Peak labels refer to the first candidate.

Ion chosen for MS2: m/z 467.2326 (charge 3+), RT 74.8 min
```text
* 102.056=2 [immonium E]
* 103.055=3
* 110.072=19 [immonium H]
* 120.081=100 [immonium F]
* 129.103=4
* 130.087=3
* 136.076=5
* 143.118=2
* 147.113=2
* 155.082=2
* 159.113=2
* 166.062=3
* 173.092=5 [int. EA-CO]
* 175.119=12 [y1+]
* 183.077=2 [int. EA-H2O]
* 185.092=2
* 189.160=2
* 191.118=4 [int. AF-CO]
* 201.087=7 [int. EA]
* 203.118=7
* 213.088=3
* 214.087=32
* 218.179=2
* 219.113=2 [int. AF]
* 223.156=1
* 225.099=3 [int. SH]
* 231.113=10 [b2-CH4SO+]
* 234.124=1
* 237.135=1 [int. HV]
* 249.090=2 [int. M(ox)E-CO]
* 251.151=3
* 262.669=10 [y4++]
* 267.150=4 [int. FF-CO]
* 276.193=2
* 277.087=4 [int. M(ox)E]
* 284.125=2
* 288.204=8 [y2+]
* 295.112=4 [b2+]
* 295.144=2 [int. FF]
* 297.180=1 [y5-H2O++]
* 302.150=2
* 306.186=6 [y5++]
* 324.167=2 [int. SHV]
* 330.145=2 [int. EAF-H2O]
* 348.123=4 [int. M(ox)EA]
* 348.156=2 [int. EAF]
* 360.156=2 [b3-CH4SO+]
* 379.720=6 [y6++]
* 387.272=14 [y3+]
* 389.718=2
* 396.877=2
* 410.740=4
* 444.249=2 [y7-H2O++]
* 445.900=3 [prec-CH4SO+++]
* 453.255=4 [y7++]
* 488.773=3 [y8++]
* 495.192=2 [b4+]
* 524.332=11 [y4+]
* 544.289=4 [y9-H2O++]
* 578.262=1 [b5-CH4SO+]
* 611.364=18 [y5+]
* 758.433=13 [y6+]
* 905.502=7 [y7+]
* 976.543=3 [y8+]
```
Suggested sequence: FM(ox)EAFFSHVLR
Estimated confidence: firm
Mods: oxidation on M2 | Molecular formula: C66H94N16O16S | Error: +0.4 ppm | Matched intensity: 77% | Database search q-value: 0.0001 | Protein: Leucine-rich repeat-containing protein 41 (LRRC41, Q15345) | Location: 128-138 | Neutral mass: 1398.676 Da | Residues the ladder does not order: F1-M2

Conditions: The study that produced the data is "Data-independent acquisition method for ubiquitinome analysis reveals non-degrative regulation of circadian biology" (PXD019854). This sample is of Homo sapiens origin. Experimental condition: strain: U2OS; material: cells; treatment: MG132 (proteasome inhibitor); dose: 10 µM; time: 4 h; medium: DMEM with 10% fetal bovine serum; extract: diGly (K-ε-GG) antibody enrichment; fraction: pool P1. Proteins were proteolysed with trypsin. Data were collected with HCD fragmentation on Q Exactive.